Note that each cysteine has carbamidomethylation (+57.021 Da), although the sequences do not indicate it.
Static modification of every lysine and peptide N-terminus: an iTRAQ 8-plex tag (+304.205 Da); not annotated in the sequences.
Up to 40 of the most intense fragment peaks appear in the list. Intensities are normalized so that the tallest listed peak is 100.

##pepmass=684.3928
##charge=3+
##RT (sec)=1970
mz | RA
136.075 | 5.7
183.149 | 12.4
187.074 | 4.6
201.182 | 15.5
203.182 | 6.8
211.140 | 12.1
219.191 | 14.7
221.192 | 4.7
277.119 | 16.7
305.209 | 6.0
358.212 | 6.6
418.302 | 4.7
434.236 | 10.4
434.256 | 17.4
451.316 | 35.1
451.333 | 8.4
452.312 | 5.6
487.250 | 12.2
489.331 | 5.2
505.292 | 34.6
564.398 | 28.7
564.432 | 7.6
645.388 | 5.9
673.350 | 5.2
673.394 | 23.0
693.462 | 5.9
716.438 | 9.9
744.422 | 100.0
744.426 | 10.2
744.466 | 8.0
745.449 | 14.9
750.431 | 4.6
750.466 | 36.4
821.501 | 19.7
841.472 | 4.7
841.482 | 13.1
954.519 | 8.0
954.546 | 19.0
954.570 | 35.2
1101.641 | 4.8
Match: EAPAAPLFEAGELK
Probability correct: 99%
Molecular formula: C80[13C]14H151N21[15N]2O27
Calculated monoisotopic mass: 2050.1560 Da
Intensity explained: 58%
Bonds covered: 11 of 13
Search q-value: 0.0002
Observed mass: 2050.157 Da
Residues whose order the peaks leave open: P3-A4, G11-E12
Peaks accounted for:
- y1, 451.316
- y2, 564.398
- y4, 750.466
- y5, 821.501
- b1, 434.256
- b2, 505.292
- b4, 673.394
- b5, 744.422
- b6, 841.472
- b7, 954.546
- b8, 1101.641
- a4, 645.388
- FE internal, 277.119
- PLF internal, 358.212

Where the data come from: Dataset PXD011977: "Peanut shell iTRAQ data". The sample was prepared from Arachis hypogaea. Recorded for this sample: run type: fraction series; material: shell; extract: high-pH reversed-phase peptide fraction; itraq channels: mixed treatment conditions. The protease here was trypsin. The peptides were measured on TripleTOF 5600.